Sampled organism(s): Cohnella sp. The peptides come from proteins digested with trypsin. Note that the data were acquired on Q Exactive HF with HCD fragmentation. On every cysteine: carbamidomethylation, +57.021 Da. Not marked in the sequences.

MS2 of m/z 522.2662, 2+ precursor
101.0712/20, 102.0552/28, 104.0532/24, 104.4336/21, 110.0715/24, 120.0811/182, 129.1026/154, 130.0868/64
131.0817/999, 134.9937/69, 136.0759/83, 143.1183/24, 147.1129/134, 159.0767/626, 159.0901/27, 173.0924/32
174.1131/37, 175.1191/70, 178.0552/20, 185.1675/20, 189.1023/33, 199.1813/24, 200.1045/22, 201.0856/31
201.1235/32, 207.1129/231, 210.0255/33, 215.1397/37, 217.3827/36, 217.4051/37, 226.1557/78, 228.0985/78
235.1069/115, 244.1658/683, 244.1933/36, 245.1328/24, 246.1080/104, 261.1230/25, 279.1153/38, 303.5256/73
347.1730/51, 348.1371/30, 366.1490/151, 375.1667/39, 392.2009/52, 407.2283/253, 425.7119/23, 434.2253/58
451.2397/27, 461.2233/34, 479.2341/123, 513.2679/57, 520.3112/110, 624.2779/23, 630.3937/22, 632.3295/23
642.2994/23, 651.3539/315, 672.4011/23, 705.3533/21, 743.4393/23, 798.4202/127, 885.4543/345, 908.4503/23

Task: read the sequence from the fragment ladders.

A neutral mass of 1042.518 Da follows from the precursor at m/z 522.2662 with charge 2+.

The y series goes from the C-terminus, and its starting value is water plus a proton (19.018):
y1 147.1129: +128.0951 = K
y2 244.1658: +97.0529 = P
y3 407.2283: +163.0625 = Y
y4 520.3112: +113.0829 = L/I
y5 651.3539: +131.0427 = M
y6 798.4202: +147.0663 = F
y7 885.4543: +87.0341 = S
Remaining mass between the last y ion and MH+: 158.07 = possibly A + S, or G + T

b ladder, starting at 1.007 for a proton, read from the N-terminus:
b2 159.0767: +158.0694 = possibly A + S, or G + T
b3 246.1080: +87.0313 = S

The steps fix <gap 158.0694>SFMLYPK, where a mass stands for residues that they leave open. L = Leu or Ile.

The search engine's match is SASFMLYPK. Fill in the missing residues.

- SA: calculated 158.069, observed 158.0694
Total: 1042.516 Da calculated, 1042.518 Da from the precursor.

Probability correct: 99%
Annotation:
* 131.0817 = a2
* 244.1658 = y2
* 159.0767 = b2
* 885.4543 = y7
* 651.3539 = y5
* 407.2283 = y3
* 207.1129 = int SF-CO
* 120.0811 = imm(F)
* 129.1026 = y1-H2O
* 366.1490 = int SFM
* 147.1129 = y1
* 798.4202 = y6
* 479.2341 = int SFML
* 235.1069 = int SF
* 520.3112 = y4
* 246.1080 = b3
* 136.0759 = imm(Y)
* 226.1557 = y2-H2O
* 228.0985 = b3-H2O
* 130.0868 = y1-NH3
* 434.2253 = y7-H2O²⁺
* 392.2009 = int FML
* 375.1667 = b4-H2O
* 279.1153 = int FM
* 348.1371 = int SFM-H2O
* 261.1230 = int YP
* 104.0532 = imm(M)
* 245.1328 = int ML